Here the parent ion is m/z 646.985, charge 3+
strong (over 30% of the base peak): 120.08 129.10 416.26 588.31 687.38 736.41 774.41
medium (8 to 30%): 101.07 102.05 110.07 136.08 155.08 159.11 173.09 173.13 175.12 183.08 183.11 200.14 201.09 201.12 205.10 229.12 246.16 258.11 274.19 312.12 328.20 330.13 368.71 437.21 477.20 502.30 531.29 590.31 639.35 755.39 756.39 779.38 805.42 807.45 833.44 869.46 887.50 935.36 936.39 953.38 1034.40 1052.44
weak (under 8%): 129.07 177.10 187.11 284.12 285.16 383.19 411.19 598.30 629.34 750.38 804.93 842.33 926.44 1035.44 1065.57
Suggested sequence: EAEVSEVGQVLSVGDGIAR and an aluminium ion in place of three protons (+23.958 Da), position not fixed by the fragments, strong
Observed mass: 1937.933 Da
Explained peaks: {"588.31": "y6", "774.41": "y8", "416.26": "y4", "687.38": "y7", "175.12": "y1", "887.50": "y9", "102.05": "a1", "173.09": "a2", "201.09": "b2", "183.08": "b2-H2O", "312.12": "b3-H2O", "531.29": "y5", "756.39": "y8-H2O", "935.36": "b9-H2O", "953.38": "b9", "201.12": "LS internal", "330.13": "b3", "159.11": "VS-CO internal", "246.16": "y2", "183.11": "LS-H2O internal", "101.07": "immonium Q", "1052.44": "b10", "229.12": "EV internal", "805.42": "y16(2+)", "173.13": "LS-CO internal", "411.19": "b4-H2O", "187.11": "VS internal", "285.16": "VGQ internal"}

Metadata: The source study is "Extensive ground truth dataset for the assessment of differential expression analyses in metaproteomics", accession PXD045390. The protein sample was treated with trypsin for digestion. Tandem mass spectra were obtained on Orbitrap Exploris 480 by means of HCD fragmentation.